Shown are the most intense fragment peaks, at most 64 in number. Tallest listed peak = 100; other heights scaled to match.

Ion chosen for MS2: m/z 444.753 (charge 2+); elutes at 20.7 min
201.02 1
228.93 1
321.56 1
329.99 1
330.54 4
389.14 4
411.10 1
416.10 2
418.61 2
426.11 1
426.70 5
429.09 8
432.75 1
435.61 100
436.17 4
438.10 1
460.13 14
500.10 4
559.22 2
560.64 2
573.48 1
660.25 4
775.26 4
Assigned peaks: 389.14 [y3], 460.13 [y4], 559.22 [y5], 775.26 [y7], 329.99 [b3], 429.09 [b4], 500.10 [b5], 411.10 [b4-H2O], 435.61 [prec-H2O²⁺]
Proposed peptide: ITDVALEK
Certainty: 80%
Lower-ranked matches: something unlisted [20%]
Measured neutral mass: 887.491 Da

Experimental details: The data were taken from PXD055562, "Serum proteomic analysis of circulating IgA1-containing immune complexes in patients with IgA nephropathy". The sample material stems from Homo sapiens. Recorded for this sample: material: blood serum; extract: polymeric IgA1 fraction. Protease for the digest: trypsin. Acquisition instrument: LTQ Orbitrap Velos. Fragment tolerance: 0.5 m/z.